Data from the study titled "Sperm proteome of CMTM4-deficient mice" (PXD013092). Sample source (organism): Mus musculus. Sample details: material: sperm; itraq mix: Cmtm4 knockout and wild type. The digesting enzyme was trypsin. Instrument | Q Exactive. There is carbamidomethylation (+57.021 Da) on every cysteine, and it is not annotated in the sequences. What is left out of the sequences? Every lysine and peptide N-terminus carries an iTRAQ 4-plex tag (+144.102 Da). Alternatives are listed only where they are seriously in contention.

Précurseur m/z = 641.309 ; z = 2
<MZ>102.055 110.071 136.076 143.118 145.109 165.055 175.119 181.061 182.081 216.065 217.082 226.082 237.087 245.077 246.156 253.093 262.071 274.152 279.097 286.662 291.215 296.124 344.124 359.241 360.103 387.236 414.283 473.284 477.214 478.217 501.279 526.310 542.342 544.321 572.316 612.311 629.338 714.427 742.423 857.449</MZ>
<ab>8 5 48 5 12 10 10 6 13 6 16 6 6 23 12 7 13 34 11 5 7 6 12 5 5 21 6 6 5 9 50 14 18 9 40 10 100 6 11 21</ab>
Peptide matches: {"EINAGIDENY": "99%"}
Chemical formula: C52[13C]3H84N13[15N]O21
Explained intensity: 75%
Backbone bonds with an ion: 9 of 9
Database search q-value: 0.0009
Source protein: Sperm acrosome-associated protein 7 (Spaca7, Q9D2S4)
Residues: 85-94
Observed mass: 1280.603 Da
Peptide ends: one end was not made by the enzyme
What each peak is:
ion	m/z
imm. E	102.055
imm. Y	136.076
whole tag	145.109
y1	182.081
int DE-CO	217.082
int DE	245.077
a1	246.156
b1	274.152
y2-NH3	279.097
y2	296.124
a2	359.241
b2	387.236
a3	473.284
b3	501.279
a4	544.321
b4	572.316
b5-NH3	612.311
b5	629.338
a6	714.427
b6	742.423
b7	857.449